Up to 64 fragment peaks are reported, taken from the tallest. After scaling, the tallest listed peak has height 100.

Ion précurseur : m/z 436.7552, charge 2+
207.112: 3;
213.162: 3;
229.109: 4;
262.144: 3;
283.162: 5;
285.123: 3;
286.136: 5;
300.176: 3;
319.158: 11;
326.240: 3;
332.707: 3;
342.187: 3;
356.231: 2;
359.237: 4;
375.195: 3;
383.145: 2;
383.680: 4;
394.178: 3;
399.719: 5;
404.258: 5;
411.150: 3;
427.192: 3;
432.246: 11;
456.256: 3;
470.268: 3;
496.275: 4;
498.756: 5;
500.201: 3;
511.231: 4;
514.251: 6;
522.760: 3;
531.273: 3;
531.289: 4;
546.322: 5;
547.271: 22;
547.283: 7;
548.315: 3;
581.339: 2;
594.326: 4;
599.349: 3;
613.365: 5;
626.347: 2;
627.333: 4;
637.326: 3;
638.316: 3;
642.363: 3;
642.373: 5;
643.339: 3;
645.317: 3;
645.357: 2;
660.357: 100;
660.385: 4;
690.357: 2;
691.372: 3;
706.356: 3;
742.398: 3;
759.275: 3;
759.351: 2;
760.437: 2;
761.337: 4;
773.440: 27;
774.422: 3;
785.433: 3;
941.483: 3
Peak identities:
- b2, 213.162
- y2, 262.144
- y3, 319.158
- b3, 326.240
- y4, 432.246
- y5, 547.271
- y6-NH3, 643.339
- y6, 660.357
- y7, 773.440
Interpretation: VILDLGDK (prob. 0.99)
Elemental formula: C39H69N9O13
Theoretical neutral mass: 871.5015 Da
Explained intensity: 49%
Cleavages seen: 6 of 7
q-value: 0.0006
Source protein: Ribonuclease PH (NEF87_002550, A0ABY6HS78)
Taxon: Candidatus Lokiarchaeum
Neutral mass: 871.496 Da
Order not shown by the fragments: D7-K8

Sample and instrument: The sample originates from Candidatus Lokiarchaeum ossiferum. Experimental condition: material: formaldehyde-crosslinked cell lysate; treatment: IgG beads (control); extract: immunoprecipitation, on-bead digest. Cleavage enzyme: trypsin. Data acquired on timsTOF HT.